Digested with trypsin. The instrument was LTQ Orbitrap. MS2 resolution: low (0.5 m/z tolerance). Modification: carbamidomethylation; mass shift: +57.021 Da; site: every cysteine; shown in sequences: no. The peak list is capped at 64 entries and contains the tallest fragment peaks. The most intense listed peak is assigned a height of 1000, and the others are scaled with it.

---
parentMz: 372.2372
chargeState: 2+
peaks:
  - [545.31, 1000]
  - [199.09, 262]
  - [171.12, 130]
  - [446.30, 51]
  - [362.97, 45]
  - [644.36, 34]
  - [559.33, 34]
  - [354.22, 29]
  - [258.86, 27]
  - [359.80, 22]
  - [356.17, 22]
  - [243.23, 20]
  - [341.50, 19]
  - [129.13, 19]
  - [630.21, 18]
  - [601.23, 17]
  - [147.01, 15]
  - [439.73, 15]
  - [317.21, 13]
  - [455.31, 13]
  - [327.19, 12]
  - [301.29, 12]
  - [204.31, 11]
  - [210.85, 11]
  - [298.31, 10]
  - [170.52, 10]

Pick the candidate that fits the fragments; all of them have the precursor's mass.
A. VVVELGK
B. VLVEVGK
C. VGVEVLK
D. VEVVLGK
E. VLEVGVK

Option: A; peptide: VVVELGK.

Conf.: confident, 99%
Fragment matches:
- a2, 171.12
- b2, 199.09
- y3, 317.21
- y4, 446.30
- y5, 545.31
- y6, 644.36